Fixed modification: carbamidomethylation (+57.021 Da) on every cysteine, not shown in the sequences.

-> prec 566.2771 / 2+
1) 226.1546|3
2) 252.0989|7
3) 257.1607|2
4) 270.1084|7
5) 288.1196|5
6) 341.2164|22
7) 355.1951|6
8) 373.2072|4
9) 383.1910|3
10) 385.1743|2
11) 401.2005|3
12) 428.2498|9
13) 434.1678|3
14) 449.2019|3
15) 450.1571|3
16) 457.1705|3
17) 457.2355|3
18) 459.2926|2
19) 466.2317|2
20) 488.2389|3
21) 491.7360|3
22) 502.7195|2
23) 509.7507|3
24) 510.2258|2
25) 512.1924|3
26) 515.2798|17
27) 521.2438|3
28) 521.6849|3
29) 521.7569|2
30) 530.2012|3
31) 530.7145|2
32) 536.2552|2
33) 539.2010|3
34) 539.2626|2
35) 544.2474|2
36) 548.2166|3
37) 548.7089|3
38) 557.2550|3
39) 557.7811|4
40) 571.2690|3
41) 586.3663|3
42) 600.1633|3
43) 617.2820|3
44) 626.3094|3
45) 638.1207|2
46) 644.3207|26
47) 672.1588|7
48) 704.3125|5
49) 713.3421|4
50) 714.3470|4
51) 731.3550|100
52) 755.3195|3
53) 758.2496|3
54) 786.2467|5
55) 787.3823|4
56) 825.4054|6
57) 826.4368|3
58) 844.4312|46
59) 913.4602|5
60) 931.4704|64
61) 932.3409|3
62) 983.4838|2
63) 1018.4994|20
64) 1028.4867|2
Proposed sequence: [Acetyl]-ASSLSESSPPK
Reliability: very likely, 85%
Competing matches: none of these (long shot, 15%)
Modified residues: acetylation on the N-terminus | Elemental formula: C47H78N12O20 | Theoretical neutral mass: 1130.5455 Da | Explained intensity: 74% | Cleavages seen: 8 of 10 | From protein: LIM domain and actin-binding protein 1 (LIMA1, Q9UHB6) | Species: Homo sapiens | Measured neutral mass: 1130.540 Da | Order not shown by the fragments: P9-K11
Assigned peaks:
| m/z | ion |
|---|---|
| 226.1546 | y2-H2O+ |
| 270.1084 | b3-H2O+ |
| 288.1196 | b3+ |
| 341.2164 | y3+ |
| 373.2072 | a4+ |
| 383.1910 | b4-H2O+ |
| 401.2005 | b4+ |
| 428.2498 | y4+ |
| 457.2355 | y9-H2O++ |
| 466.2317 | y9++ |
| 488.2389 | b5+ |
| 509.7507 | y10++ |
| 515.2798 | y5+ |
| 617.2820 | b6+ |
| 626.3094 | y6-H2O+ |
| 644.3207 | y6+ |
| 704.3125 | b7+ |
| 713.3421 | y7-H2O+ |
| 731.3550 | y7+ |
| 826.4368 | y8-H2O+ |
| 844.4312 | y8+ |
| 913.4602 | y9-H2O+ |
| 931.4704 | y9+ |
| 1018.4994 | y10+ |

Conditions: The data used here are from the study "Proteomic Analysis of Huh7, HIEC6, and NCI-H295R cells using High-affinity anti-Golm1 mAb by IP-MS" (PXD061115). Sample source (organism): Homo sapiens. Recorded for this sample: strain: HIEC-6; treatment: control IgG pull-down; extract: immunoprecipitation. Digestion: trypsin. The mass spectrometer used for acquisition was Bruker Daltonics timsTOF series.